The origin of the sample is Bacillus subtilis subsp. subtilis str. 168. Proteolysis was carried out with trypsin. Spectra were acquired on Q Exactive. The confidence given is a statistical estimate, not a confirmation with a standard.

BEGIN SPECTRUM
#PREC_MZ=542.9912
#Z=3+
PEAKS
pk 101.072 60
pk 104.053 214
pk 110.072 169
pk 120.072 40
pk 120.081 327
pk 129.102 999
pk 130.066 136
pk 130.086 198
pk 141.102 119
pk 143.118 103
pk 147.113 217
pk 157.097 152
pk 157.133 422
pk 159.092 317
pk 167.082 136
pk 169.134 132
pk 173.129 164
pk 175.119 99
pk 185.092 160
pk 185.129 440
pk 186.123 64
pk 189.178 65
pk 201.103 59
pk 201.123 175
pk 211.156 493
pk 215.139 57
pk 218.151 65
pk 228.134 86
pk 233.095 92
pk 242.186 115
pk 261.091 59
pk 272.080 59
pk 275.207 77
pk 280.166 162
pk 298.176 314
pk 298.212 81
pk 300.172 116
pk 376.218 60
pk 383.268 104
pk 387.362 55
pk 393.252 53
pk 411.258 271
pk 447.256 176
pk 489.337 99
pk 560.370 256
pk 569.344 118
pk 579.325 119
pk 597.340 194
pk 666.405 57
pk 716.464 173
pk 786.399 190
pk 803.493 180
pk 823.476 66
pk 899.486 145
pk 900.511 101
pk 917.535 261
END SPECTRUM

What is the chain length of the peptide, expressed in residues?
15 residues in total.

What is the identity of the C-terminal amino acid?
K = lysine.

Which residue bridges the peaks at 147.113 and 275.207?
The distance between the peaks is 128.094, which fits the residue mass of lysine (K), 128.095.

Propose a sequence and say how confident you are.
PSLLWINSGVATLKK
Match probability: 99%
Competing matches: nothing close

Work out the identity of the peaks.
y1-H2O (129.102), y1-NH3 (130.086), y1 (147.113), a2 (157.097), Imm-W (159.092), b2-H2O (167.082), b2 (185.092), internal GVA (228.134), y2 (275.207), b3-H2O (280.166), b3 (298.176), b4-H2O (393.252), b4 (411.258), y4 (489.337), y5 (560.370), a5 (569.344), b5-H2O (579.325), b5 (597.340), y7 (716.464), y8 (803.493), y9-NH3 (900.511), y9 (917.535)

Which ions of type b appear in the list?
b2, b3, b4 and b5.

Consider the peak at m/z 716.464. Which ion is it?
m/z: 716.464 | Ion: y7 | Description: the last 7 residues (GVATLKK), charge 1+

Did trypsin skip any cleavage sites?
1, namely after K14.